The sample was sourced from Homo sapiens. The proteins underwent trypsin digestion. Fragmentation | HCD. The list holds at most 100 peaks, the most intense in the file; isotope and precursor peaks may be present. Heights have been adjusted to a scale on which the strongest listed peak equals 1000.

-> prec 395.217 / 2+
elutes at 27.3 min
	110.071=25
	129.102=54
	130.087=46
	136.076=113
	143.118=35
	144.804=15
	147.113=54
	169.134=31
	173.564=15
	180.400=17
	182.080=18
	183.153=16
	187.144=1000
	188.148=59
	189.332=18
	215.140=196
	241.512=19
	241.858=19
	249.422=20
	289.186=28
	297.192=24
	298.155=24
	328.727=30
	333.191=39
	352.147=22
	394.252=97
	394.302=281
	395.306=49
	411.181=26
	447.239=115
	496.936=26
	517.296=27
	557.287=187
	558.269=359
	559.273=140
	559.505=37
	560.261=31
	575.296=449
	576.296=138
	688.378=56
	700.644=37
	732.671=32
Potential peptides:
1) TLQNWK, 99%
Theoretical neutral mass: 788.4181 Da; Bonds covered: 5 of 5; Source protein: MLX-interacting protein (MLXIP, Q9HAP2); Measured neutral mass: 788.419 Da
Annotated peaks:
| m/z | ion |
|---|---|
| 187.144 | a2 |
| 575.296 | y4 |
| 558.269 | y4-NH3 |
| 215.140 | b2 |
| 557.287 | y4-H2O |
| 559.273 | y4-NH3 iso1 |
| 576.296 | y4 iso1 |
| 447.239 | y3 |
| 188.148 | a2 iso1 |
| 688.378 | y5 |
| 129.102 | y1-H2O |
| 147.113 | y1 |
| 130.087 | y1-NH3 |
| 333.191 | y2 |